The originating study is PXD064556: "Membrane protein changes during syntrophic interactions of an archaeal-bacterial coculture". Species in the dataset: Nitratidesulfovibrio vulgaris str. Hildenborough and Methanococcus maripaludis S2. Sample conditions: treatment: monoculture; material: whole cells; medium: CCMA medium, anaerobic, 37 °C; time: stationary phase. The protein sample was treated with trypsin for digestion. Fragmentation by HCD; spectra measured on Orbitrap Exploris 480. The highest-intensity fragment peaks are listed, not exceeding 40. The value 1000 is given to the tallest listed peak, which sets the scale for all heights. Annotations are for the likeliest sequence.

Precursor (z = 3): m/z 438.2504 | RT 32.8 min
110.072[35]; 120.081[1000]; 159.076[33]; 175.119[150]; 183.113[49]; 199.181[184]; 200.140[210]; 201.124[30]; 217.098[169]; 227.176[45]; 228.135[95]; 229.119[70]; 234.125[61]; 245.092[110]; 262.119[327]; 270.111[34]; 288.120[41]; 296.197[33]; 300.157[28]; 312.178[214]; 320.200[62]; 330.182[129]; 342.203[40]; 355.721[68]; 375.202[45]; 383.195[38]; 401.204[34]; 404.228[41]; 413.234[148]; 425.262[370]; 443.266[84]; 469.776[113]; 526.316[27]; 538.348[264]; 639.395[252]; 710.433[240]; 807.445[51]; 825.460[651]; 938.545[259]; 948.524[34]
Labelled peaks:
- y1 +R, 175.119
- y2 +H, 312.178
- y3 +I, 425.262
- y4 +L, 538.348
- y5 +T, 639.395
- y5(2+), 320.200
- y6 +A, 710.433
- y6(2+), 355.721
- y7 +D, 825.460
- y7(2+), 413.234
- y8 +I, 938.545
- y8(2+), 469.776
- y9(2+) +I, 526.316
- b2 +FN, 262.119
- b3 +I, 375.202
- y7-18, 807.445
- y7-18(2+), 404.228
- b2-17, 245.092
- a2, 234.125
- internal II-28, 199.181
- internal NI-28, 200.140
- internal ID-28, 201.124
- internal II, 227.176
- internal NI, 228.135
- internal ID, 229.119
- internal DAT-18, 270.111
- internal DAT, 288.120
- internal IDA, 300.157
- internal IID, 342.203
- internal IDAT, 401.204
- immonium H, 110.072
- immonium F, 120.081
Candidate: FNIIDATLIHR
Reliability: 99%
Elemental formula: C60H97N17O16
Calculated monoisotopic mass: 1311.7299 Da
Precursor mass error: -0.4 ppm
Cleavages seen: 9 of 10
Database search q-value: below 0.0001
Protein's organism: Methanococcus maripaludis
Neutral mass: 1311.729 Da